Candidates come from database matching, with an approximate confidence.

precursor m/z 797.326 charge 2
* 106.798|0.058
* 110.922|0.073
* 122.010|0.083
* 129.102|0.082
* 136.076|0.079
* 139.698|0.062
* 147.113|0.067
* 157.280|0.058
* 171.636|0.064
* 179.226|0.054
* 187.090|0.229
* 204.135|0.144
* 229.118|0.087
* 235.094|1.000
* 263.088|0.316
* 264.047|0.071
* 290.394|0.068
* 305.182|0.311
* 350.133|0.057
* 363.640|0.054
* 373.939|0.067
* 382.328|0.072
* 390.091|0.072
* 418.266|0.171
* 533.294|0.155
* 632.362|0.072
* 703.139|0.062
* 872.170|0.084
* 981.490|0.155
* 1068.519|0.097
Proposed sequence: C[+45.9877]IC[+45.9877]NSGYEVDITGK
Match confidence: 99%
Mods: methylthio (MMTS) blocking on C1 and methylthio (MMTS) blocking on C3
Elemental formula: C64H104N16O23S4
Monoisotopic mass: 1592.6343 Da
Source protein: Fibrillin-1 (Fbn1, Q61554)
Stretches of unproven order: C1-I2, C3-N4, G6-E8
Peak annotations:
a1	122.01
y1-H2O	129.10
immonium Y	136.08
y1	147.11
y2	204.14
int. EV	229.12
a2	235.09
b2	263.09
int. C[+45.9877]N	264.05
y3	305.18
int. GYE	350.13
y4	418.27
y5	533.29
y6	632.36
y9	981.49
y10	1068.52

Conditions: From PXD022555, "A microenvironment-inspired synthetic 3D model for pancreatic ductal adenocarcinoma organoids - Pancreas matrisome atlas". Species sampled: Mus musculus. Sample conditions: strain: C57BL/6; material: pancreas; health: normal; extract: extracellular matrix proteins. Proteolysis: trypsin. Spectrometer: Q Exactive HF-X.